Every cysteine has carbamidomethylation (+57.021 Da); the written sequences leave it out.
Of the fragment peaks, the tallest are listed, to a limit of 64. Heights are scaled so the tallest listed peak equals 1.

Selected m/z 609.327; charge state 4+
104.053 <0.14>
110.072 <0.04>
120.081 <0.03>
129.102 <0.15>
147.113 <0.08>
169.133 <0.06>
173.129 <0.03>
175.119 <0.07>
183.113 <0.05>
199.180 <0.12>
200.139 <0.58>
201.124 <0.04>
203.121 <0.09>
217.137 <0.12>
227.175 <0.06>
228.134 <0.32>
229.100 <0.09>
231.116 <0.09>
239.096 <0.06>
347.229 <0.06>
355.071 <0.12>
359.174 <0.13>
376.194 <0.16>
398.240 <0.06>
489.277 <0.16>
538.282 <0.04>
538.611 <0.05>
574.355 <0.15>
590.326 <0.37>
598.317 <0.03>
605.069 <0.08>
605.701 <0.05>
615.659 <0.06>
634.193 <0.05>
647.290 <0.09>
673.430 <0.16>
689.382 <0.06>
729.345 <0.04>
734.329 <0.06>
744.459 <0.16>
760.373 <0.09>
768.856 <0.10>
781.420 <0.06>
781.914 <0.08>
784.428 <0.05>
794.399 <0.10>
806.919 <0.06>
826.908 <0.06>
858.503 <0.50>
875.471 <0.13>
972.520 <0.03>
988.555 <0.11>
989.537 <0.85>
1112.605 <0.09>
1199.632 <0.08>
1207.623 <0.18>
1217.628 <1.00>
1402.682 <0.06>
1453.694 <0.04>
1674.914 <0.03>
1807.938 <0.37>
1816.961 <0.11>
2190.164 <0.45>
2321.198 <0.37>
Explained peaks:
175.119 y1 +R
1674.914 y15
2190.164 y19
2321.198 y20 +M
647.290 b5
760.373 b6 +L
217.137 a2
605.069 precursor-NH3++++
104.053 Imm-M
120.081 Imm-F
First choice: IMCEILSGLQLGDFLIKVNDR
Confidence: 90%
PTMs: only the fixed ones; Formula: C107H180N28O32S2; Calculated monoisotopic mass: 2433.2760 Da; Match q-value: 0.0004; Observed mass: 2433.279 Da

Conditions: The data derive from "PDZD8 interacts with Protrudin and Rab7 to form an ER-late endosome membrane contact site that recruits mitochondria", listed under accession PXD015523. Organism: Homo sapiens. Conditions of this sample: strain: HCT116; material: cells; treatment: DSP crosslinking; extract: immunoprecipitation, on-bead tryptic digest. Protease: trypsin. Spectra were acquired on Q Exactive Plus. Note that fragments of known charge are reported as if singly charged.